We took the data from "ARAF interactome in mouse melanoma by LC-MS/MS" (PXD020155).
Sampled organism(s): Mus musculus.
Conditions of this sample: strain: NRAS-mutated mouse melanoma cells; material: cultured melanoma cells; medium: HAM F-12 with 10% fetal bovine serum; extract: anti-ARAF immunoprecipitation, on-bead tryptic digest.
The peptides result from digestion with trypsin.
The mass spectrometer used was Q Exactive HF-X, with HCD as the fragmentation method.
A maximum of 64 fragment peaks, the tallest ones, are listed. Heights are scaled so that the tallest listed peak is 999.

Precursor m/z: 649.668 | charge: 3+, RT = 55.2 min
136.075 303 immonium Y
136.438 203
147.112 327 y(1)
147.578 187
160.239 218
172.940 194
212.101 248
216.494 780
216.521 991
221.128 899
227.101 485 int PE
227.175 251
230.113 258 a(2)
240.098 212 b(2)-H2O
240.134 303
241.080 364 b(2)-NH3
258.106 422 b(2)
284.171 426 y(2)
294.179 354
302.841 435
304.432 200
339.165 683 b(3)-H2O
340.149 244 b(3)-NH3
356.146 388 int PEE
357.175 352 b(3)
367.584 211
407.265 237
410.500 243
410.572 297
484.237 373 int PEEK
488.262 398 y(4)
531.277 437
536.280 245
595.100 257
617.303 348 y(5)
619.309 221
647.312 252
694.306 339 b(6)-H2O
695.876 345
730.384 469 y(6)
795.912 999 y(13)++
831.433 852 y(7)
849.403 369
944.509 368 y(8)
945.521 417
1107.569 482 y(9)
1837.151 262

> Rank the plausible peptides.
QEVPEEKYLTLEGFHK
Confidence: high
Other candidates: nothing close

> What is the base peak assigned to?
The peak at m/z 795.912 is assigned to y(13)++, which represents the last 13 residues (PEEKYLTLEGFHK), charge 2+.

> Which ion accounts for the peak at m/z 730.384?
What appears at m/z 730.384 is y(6), namely the last 6 residues (LEGFHK), charge 1+.

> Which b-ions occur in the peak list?
b2 and b3.

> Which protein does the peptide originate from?
HECT domain E3 ubiquitin protein ligase 4 (Hectd4, E9Q2E4), residues 3823 to 3838.